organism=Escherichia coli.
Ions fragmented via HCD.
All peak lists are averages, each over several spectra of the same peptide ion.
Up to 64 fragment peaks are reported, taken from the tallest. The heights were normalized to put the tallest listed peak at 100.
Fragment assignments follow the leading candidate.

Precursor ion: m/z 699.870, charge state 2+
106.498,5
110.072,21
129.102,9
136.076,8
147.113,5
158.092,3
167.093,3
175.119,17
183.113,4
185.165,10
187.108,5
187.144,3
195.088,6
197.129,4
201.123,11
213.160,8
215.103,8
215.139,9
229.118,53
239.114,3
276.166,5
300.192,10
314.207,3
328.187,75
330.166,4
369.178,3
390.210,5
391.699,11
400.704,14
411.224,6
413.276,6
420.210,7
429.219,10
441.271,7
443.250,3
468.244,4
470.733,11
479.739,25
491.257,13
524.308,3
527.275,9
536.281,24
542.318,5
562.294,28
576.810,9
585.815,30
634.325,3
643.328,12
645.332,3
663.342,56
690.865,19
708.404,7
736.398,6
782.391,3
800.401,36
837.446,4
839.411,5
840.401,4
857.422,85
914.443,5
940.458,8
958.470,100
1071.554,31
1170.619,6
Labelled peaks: immonium H = 110.072, y1-NH3 = 158.092, GH-CO internal = 167.093, y1 = 175.119, VL-CO internal = 185.165, DV-CO internal = 187.108, LT-CO internal = 187.144, GH internal = 195.088, LT-H2O internal = 197.129, a2 = 201.123, VL internal = 213.160, DV internal = 215.103, LT internal = 215.139, b2 = 229.118, HT internal = 239.114, y2 = 276.166, a3 = 300.192, VLT internal = 314.207, b3 = 328.187, y3 = 390.210, y7-H2O 2+ = 391.699, y7 2+ = 400.704, a4 = 413.276, y8-H2O 2+ = 420.210, y8 2+ = 429.219, b4 = 441.271, y9-H2O 2+ = 470.733, y9 2+ = 479.739, y4 = 491.257, b5-H2O = 524.308, y10-H2O 2+ = 527.275, y10 2+ = 536.281, b5 = 542.318, y5 = 562.294, y11-H2O 2+ = 576.810, y11 2+ = 585.815, y12-H2O 2+ = 634.325, y12 2+ = 643.328, y6-H2O = 645.332, y6 = 663.342, precursor-H2O 2+ = 690.865, a7 = 708.404, b7 = 736.398, y7-H2O = 782.391, y7 = 800.401, b8 = 837.446, y8-H2O = 839.411, y8-NH3 = 840.401, y8 = 857.422, y9-H2O = 940.458, y9 = 958.470, y10 = 1071.554, y11 = 1170.619
Rank 1: LDVLTGHTATNTR
Confidence in the match: very strong, 99%
PTMs: none; Intensity explained: 94%; Source protein: Antigen 43 (flu, P39180); Location: 349-361; Residues whose order the peaks leave open: none